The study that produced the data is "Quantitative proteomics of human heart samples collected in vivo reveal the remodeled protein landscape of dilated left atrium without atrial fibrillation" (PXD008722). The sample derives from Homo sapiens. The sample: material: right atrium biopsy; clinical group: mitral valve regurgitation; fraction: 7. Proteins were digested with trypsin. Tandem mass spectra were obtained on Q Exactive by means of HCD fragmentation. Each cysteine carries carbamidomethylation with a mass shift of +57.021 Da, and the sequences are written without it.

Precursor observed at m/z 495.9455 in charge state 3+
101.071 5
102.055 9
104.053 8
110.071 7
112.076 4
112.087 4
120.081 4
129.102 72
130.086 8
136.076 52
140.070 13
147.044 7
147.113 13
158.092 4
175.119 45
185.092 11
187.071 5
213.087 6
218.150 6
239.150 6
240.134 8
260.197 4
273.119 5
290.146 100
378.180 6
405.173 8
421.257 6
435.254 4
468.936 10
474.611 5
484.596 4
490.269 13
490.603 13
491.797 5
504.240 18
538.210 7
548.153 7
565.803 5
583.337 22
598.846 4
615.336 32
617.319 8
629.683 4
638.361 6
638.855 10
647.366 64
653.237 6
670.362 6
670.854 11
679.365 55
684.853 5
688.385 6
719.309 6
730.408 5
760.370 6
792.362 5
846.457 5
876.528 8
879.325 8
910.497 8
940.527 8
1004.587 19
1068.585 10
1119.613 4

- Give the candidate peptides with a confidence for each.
  KQVRPM[+15.9949]LLVDDR
Confidence: confident
Could also be: none in contention

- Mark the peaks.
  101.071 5 Q immonium
102.055 9 ?
104.053 8 M immonium
110.071 7 ?
112.076 4 ?
112.087 4 R-NH3 immonium
120.081 4 b2-H2O++
129.102 72 ?
130.086 8 ?
136.076 52 ?
140.070 13 ?
147.044 7 ?
147.113 13 ?
158.092 4 y1-NH3
175.119 45 y1
185.092 11 ?
187.071 5 ?
213.087 6 ?
218.150 6 ?
239.150 6 b2-H2O
240.134 8 b2-NH3
260.197 4 ?
273.119 5 y2-NH3
290.146 100 y2
378.180 6 ?
405.173 8 y3
421.257 6 ?
435.254 4 b7++
468.936 10 ?
474.611 5 prec-CH4SO+++
484.596 4 ?
490.269 13 prec-NH3+++
490.603 13 prec-NH3+++ isotope
491.797 5 b8++
504.240 18 y4
538.210 7 ?
548.153 7 ?
565.803 5 y9++
583.337 22 y10-CH4SO++
598.846 4 b10++
615.336 32 y10++
617.319 8 y5
629.683 4 ?
638.361 6 ?
638.855 10 ?
647.366 64 y11-CH4SO++
653.237 6 ?
670.362 6 y11-H2O++
670.854 11 y11-NH3++
679.365 55 y11++
684.853 5 ?
688.385 6 ?
719.309 6 ?
730.408 5 y6
760.370 6 ?
792.362 5 ?
846.457 5 ?
876.528 8 ?
879.325 8 ?
910.497 8 y8-CH4SO
940.527 8 ?
1004.587 19 ?
1068.585 10 ?
1119.613 4 ?

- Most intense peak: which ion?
  The peak at m/z 290.146 comes from y2, that is, the last 2 residues (DR), charge 1+.